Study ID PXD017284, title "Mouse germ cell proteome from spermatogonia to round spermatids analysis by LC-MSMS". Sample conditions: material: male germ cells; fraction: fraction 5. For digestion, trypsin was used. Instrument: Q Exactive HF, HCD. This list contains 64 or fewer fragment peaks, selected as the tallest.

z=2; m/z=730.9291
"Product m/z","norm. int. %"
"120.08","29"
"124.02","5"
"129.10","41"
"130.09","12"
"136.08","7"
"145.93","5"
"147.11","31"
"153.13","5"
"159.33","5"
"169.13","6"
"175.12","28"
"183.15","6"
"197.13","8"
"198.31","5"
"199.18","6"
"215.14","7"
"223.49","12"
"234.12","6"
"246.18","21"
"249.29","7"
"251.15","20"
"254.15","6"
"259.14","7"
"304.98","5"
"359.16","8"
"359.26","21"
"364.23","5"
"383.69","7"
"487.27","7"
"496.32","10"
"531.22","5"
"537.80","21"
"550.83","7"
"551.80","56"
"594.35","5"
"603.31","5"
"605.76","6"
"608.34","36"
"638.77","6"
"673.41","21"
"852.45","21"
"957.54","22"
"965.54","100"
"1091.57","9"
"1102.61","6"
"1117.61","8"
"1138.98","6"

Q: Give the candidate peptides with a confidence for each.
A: DSRPLSPVLHLVK
Confidence in the match: firm, 99%

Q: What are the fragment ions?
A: 129.10 y(1)-H2O; 130.09 y(1)-NH3; 147.11 y(1); 169.13 int(PV-CO); 197.13 int(PV); 246.18 y(2); 251.15 int(LH); 359.16 b(3); 359.26 y(3); 364.23 int(LHL); 496.32 y(4); 551.80 b(10)(2+); 608.34 b(11)(2+); 673.41 y(12)(2+); 852.45 b(8); 965.54 b(9)

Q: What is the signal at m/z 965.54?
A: m/z 965.54 corresponds to b(9), i.e. the first 9 residues (DSRPLSPVL), charge 1+.

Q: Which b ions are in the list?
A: b3, b8, b9, b10 and b11.